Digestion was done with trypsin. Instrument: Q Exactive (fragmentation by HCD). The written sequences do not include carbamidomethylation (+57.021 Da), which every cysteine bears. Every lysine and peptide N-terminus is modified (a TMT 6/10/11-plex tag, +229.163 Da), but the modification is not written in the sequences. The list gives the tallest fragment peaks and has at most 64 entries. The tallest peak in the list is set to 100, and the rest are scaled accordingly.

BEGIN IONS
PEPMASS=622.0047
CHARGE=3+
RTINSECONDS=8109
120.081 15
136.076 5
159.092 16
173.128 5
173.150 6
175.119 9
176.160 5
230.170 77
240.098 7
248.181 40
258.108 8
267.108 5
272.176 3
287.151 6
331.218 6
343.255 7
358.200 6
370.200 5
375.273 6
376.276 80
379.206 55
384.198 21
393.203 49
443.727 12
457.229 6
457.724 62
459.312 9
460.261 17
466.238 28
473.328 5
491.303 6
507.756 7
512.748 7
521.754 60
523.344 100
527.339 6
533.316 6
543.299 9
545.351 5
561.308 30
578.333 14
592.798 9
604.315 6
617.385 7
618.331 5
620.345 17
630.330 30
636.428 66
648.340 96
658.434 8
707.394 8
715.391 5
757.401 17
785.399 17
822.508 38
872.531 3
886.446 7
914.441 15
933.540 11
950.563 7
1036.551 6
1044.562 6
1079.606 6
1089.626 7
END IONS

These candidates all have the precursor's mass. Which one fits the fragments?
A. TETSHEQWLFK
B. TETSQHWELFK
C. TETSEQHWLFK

Pick A, TETSHEQWLFK.

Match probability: 0.99
Fragment ions: 120.08 = F immonium, 159.09 = W immonium, 230.17 = whole tag, 240.10 = EQ-H2O internal, 258.11 = EQ internal, 267.11 = HE internal, 331.22 = b1, 376.28 = y1, 384.20 = b5-H2O²⁺, 393.20 = b5²⁺, 457.72 = b6²⁺, 460.26 = b2, 512.75 = b7-H2O²⁺, 521.75 = b7²⁺, 523.34 = y2, 533.32 = a3, 543.30 = b3-H2O, 561.31 = b3, 620.35 = a4, 630.33 = b4-H2O, 636.43 = y3, 648.34 = b4, 757.40 = a5, 785.40 = b5, 822.51 = y4, 886.45 = a6, 914.44 = b6, 933.54 = y5-NH3, 950.56 = y5, 1079.61 = y6